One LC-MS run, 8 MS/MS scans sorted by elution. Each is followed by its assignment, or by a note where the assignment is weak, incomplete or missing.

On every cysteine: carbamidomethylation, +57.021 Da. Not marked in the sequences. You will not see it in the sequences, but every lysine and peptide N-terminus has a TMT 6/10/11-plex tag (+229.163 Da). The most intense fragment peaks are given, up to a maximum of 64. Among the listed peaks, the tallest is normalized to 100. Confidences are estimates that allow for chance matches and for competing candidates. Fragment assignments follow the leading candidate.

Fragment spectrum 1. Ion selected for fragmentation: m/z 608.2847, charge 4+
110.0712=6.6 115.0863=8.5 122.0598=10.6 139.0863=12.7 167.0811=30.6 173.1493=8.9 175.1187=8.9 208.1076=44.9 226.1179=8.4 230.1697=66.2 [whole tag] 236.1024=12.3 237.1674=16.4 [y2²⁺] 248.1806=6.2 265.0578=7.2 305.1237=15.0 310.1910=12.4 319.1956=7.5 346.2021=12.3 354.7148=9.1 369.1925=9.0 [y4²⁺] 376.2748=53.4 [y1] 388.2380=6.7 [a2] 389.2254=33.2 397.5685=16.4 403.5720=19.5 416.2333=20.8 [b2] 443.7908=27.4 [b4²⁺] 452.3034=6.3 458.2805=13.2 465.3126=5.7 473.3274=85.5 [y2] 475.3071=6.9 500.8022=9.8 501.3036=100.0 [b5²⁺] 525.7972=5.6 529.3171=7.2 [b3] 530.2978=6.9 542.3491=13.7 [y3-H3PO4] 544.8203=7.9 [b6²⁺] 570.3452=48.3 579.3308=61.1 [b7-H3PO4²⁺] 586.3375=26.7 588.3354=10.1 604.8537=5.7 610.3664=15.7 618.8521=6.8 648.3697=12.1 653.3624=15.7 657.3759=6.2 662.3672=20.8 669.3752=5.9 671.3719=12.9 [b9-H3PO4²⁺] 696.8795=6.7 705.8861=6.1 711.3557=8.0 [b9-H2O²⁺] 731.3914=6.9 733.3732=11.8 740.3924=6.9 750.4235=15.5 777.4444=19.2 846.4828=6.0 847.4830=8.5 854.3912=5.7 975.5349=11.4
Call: GEIKDSS[Phospho]PSSS[Phospho]PS[Phospho]PK
Est. probability: 55%
Also possible: GEIKDSS[Phospho]PSS[Phospho]SPS[Phospho]PK 15%; GEIKDSS[Phospho]PS[Phospho]SSPS[Phospho]PK 15%; GEIKDSSPS[Phospho]SS[Phospho]PS[Phospho]PK 5%
Taxon: Homo sapiens

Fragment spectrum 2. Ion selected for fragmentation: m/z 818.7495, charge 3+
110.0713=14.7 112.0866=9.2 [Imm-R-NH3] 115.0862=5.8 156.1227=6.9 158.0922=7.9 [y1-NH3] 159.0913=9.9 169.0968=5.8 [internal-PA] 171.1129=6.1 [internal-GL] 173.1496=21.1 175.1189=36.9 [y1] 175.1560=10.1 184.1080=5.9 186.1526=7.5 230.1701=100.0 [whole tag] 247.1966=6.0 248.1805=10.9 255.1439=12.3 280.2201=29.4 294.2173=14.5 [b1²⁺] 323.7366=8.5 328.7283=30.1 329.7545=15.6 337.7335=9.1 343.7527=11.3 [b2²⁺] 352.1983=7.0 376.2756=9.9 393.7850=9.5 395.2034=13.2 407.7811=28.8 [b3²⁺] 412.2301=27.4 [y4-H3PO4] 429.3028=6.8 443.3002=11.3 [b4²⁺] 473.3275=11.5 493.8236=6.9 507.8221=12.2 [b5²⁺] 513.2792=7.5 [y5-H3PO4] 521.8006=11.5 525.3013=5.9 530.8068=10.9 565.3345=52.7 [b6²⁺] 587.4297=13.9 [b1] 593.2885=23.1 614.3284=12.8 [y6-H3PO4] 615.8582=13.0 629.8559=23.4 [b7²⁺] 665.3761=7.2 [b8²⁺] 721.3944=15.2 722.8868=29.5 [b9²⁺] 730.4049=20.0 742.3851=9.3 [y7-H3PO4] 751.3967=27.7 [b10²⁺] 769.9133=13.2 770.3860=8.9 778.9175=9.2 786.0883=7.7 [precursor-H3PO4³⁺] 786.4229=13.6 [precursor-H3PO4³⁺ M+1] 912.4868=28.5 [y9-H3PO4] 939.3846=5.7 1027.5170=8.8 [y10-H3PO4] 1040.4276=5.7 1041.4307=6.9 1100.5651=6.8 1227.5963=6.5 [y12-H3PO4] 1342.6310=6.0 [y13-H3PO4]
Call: KVQAEDEAN[Deamidated]GLQTTPAS[Phospho]R
Est. probability: 90%
Calculated monoisotopic mass: 2453.2205 Da | Precursor mass error: +2.5 ppm | Share of listed intensity explained: 55% | Taxon: Homo sapiens

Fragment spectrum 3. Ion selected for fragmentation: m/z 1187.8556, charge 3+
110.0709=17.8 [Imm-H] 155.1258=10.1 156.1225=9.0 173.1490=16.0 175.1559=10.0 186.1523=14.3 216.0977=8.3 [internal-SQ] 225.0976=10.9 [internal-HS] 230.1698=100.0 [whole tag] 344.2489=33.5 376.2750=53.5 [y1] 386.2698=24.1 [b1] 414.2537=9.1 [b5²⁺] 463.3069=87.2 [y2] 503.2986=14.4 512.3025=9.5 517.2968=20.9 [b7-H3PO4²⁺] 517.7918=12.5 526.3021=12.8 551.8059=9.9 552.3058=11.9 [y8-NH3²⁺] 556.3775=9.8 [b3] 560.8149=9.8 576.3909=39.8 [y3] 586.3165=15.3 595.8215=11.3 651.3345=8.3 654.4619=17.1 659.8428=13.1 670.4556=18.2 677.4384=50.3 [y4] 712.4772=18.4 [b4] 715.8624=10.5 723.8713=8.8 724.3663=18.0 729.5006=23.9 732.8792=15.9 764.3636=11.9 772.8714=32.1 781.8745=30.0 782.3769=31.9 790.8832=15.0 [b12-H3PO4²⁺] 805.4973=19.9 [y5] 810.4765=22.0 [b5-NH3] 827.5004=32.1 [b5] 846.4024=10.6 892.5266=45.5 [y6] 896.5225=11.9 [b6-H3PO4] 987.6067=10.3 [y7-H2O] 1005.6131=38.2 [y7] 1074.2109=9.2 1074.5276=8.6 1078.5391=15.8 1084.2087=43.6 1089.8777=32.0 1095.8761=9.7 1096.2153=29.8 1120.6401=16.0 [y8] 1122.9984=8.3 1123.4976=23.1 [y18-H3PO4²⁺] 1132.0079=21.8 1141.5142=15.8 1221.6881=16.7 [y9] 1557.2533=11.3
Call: RGLRDS[Phospho]HSSEEDEAS[Phospho]S[Phospho]QTDLSQTISK
Est. probability: 35%
Also possible: RGLRDSHSS[Phospho]EEDEAS[Phospho]S[Phospho]QTDLSQTISK 25%; RGLRDSHS[Phospho]SEEDEAS[Phospho]S[Phospho]QTDLSQTISK 20%; something unlisted 20%

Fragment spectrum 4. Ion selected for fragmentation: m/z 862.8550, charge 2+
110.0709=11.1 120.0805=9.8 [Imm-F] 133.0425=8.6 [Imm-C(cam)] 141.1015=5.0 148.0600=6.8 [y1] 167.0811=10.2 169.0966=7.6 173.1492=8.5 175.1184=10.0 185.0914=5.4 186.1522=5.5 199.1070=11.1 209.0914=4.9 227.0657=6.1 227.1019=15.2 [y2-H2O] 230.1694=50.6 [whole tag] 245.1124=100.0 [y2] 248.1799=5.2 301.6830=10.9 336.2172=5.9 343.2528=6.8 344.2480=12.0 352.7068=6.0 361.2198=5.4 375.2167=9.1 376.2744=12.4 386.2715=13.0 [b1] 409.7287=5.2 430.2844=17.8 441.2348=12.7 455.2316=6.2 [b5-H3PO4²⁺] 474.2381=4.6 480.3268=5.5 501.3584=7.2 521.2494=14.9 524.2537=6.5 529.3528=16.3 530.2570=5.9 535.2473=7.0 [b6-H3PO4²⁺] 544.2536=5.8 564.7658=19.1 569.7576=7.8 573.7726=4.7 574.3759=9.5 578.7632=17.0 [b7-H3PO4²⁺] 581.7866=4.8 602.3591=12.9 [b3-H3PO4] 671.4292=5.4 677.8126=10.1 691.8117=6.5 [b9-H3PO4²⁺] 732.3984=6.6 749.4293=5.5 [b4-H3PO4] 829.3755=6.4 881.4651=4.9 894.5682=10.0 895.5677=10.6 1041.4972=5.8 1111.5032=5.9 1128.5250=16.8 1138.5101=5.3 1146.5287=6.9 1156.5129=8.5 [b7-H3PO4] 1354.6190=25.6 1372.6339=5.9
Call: RFS[Phospho]FCCSPEPE
Est. probability: 95%
Calculated monoisotopic mass: 1723.6938 Da | Precursor mass error: +0.9 ppm | Share of listed intensity explained: 38% | Taxon: Homo sapiens | Cleavage: one end was not made by the enzyme

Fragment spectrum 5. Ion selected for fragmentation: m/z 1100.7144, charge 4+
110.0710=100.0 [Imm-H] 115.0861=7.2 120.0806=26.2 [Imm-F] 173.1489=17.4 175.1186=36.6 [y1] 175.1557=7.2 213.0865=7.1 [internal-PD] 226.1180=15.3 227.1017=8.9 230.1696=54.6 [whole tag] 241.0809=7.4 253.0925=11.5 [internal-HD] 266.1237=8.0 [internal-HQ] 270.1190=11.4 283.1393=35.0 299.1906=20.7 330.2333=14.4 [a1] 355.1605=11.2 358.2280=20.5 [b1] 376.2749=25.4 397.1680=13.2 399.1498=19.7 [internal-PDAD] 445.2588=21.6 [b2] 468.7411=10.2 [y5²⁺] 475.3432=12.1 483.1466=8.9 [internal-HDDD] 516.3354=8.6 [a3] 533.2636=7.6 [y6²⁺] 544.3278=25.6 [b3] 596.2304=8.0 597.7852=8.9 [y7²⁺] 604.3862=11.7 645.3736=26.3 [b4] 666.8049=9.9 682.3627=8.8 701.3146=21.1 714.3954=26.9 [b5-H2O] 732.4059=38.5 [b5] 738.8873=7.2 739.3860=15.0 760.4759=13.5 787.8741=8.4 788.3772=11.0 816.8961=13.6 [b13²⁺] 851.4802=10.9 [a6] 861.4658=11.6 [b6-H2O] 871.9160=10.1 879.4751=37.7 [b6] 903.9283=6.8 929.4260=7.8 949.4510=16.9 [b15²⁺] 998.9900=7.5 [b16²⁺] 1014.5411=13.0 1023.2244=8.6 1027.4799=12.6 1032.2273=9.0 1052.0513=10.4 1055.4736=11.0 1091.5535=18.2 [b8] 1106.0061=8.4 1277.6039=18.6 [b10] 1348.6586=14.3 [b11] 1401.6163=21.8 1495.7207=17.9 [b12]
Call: QSVTSFPDADAFHHQVHDDDLLS[Phospho]S[Phospho]S[Phospho]EEECKDR
Est. probability: 85%
Also possible: something unlisted 15%
Calculated monoisotopic mass: 4398.8221 Da | Precursor mass error: +1.5 ppm | Share of listed intensity explained: 60% | Taxon: Homo sapiens

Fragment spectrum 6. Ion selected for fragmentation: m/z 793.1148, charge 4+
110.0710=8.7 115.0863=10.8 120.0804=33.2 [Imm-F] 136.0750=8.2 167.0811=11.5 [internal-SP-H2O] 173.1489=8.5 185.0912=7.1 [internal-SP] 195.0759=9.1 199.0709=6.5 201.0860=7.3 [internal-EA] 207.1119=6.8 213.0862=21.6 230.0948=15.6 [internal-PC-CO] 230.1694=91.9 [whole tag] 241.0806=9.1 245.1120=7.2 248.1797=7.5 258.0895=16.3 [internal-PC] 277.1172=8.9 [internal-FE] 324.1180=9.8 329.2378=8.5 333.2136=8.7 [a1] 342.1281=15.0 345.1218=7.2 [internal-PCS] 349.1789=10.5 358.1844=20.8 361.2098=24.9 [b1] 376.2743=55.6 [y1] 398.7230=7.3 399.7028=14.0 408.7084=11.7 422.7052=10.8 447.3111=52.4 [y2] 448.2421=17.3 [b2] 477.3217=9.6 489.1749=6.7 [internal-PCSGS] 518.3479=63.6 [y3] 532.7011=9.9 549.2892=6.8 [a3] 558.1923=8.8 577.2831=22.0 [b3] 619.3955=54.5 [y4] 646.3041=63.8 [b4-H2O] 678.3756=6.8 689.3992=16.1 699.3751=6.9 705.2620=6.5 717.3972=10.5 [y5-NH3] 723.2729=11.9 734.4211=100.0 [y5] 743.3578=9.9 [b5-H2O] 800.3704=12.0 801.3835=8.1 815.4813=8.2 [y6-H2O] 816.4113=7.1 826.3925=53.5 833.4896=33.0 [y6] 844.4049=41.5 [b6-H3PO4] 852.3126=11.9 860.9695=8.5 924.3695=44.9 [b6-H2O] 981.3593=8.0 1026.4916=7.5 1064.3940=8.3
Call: MSESPT[Phospho]PCSGSSFEETEALVN[Deamidated]TAAK
Est. probability: 90%
Calculated monoisotopic mass: 3168.4286 Da | Precursor mass error: +0.5 ppm | Share of listed intensity explained: 67% | Taxon: Homo sapiens

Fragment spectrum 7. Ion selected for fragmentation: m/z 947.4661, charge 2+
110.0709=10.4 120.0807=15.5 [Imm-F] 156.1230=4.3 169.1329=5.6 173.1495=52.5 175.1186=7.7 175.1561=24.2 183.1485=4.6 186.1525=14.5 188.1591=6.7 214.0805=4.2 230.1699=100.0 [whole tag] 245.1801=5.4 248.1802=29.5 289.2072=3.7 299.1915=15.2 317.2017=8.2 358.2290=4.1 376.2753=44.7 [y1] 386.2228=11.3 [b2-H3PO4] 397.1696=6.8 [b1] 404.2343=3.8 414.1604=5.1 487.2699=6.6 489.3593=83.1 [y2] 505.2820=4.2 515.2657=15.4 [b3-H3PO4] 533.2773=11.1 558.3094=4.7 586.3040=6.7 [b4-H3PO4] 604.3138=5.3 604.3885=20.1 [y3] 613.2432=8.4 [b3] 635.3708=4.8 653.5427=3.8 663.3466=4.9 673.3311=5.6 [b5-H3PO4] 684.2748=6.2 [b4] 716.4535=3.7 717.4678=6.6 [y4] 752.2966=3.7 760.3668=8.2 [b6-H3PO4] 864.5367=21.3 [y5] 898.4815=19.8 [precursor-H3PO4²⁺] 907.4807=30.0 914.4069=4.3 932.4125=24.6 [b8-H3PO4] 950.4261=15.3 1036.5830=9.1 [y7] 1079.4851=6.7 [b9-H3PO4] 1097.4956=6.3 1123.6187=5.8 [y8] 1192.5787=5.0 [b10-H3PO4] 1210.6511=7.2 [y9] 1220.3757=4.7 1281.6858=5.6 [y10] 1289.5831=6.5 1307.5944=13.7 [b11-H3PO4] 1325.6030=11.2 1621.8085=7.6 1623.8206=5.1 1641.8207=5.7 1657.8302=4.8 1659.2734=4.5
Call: S[Phospho]SEASSGDFLDLK
Est. probability: 80%
Also possible: SS[Phospho]EASSGDFLDLK 20%
Taxon: Homo sapiens

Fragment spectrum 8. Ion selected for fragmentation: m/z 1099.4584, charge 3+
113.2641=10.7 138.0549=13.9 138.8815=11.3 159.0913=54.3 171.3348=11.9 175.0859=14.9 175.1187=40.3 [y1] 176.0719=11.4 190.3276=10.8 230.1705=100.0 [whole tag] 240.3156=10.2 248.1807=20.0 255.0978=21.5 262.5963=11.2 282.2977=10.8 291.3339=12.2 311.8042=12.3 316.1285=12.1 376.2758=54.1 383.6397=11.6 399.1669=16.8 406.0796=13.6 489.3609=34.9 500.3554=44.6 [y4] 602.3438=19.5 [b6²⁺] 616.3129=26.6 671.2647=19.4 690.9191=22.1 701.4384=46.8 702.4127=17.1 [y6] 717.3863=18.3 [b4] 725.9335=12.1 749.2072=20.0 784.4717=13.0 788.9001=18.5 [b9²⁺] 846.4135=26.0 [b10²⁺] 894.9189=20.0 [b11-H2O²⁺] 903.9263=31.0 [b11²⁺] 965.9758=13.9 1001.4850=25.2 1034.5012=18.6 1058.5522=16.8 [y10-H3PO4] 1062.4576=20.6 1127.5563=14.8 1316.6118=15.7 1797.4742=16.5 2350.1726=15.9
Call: MENLKEEEDDDS[Phospho]S[Phospho]TAS[Phospho]DSDVLIR
Est. probability: 55%
Also possible: MENLKEEEDDDS[Phospho]S[Phospho]T[Phospho]ASDSDVLIR 20%; MENLKEEEDDDSS[Phospho]T[Phospho]AS[Phospho]DSDVLIR 5%; something unlisted 20%
Taxon: Homo sapiens

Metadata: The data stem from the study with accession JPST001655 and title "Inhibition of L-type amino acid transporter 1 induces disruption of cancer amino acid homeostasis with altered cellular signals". The sample was obtained from Homo sapiens. Tryptic phosphopeptides enriched by Fe(III)-IMAC, TMT 10-plex labeled, mixed, high pH C18 fractionated; nano LC-MS/MS on Q Exactive, MS2-based TMT quantitation. Proteolysis: trypsin. Acquisition instrument: Q Exactive.